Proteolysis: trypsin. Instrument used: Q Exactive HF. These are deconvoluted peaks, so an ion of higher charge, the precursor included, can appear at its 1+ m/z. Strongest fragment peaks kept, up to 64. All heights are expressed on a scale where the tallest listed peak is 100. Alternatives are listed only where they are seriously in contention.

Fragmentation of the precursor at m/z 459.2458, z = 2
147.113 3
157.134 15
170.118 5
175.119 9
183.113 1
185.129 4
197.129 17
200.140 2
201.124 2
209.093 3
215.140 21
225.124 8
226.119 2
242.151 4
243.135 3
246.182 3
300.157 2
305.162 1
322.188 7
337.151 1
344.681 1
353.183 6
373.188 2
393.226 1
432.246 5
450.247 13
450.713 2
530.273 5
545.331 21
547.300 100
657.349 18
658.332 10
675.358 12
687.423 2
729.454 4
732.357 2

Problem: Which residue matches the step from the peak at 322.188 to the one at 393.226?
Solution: The distance between the peaks is 71.038, which fits the residue mass of alanine (A), 71.037.

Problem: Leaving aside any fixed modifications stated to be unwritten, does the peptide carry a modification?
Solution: Modifications to report: none.

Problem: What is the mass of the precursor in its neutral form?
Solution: Result 916.477 Da; calc: (m/z − 1.00728) × 2.

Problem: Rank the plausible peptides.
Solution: {"EIQPGAFR": "99%"}

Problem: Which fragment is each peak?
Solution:
- y5, 547.300
- a2, 215.140
- y4, 450.247
- y6, 675.358
- y6-NH3, 658.332
- y1, 175.119
- b2-H2O, 225.124
- y2, 322.188
- b3-H2O, 353.183
- y5-NH3, 530.273
- internal IQ, 242.151
- b2, 243.135
- internal QP, 226.119
- internal PGAF, 373.188
- y3, 393.226
- y2-NH3, 305.162